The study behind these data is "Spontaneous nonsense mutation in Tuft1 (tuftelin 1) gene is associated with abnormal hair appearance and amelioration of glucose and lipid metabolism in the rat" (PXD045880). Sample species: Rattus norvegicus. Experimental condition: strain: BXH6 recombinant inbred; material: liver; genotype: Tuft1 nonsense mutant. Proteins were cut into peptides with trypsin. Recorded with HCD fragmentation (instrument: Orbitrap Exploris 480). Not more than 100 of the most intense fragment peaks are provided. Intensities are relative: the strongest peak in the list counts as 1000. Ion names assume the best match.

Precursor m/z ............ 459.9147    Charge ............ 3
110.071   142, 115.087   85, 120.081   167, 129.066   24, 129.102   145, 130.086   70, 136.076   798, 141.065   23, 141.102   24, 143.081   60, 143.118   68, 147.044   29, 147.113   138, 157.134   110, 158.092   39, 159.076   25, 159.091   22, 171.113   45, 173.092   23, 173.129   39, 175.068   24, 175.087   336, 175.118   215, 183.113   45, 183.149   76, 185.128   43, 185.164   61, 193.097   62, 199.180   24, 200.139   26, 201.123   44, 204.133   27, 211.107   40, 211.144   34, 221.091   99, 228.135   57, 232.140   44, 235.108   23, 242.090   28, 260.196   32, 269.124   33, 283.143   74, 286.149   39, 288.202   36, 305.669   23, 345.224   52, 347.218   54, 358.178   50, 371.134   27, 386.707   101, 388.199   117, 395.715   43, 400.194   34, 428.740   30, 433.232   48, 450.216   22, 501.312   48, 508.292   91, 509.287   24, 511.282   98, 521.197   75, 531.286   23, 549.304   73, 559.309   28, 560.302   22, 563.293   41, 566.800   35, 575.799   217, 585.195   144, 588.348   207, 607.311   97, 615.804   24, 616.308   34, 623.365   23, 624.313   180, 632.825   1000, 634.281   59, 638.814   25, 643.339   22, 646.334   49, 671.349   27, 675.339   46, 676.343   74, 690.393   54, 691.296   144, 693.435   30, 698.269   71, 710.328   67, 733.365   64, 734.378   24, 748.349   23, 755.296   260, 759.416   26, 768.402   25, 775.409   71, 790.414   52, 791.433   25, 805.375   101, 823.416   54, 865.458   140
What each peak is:
- y1+ +R, 175.118
- y2+ +G, 232.140
- y3+ +L, 345.224
- y4+ +Y, 508.292
- y5+ +Y, 671.349
- y6+ +P, 768.402
- y7+ +P, 865.458
- y7++, 433.232
- y8++ +R, 511.282
- y9++ +E, 575.799
- y10++ +N, 632.825
- b2+ +IN, 228.135
- b5++ +ERP, 305.669
- y1-NH3+, 158.092
- y9-H2O++, 566.800
- y10-NH3++, 624.313
- b2-NH3+, 211.107
- a2+, 200.139
- int(PPY), 358.178
- int(NER), 400.194
- immonium Y, 136.076
Candidate: INERPPYYLGR
Assignment confidence: 99%
PTMs: none; Error: +1.6 ppm; Bonds covered: 10 of 10; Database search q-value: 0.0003; Source protein: tRNA-dihydrouridine(47) synthase [NAD(P)(+)]-like (Dus3l, Q3KRC5); Observed mass: 1376.722 Da; Order not fixed by the main ion series: none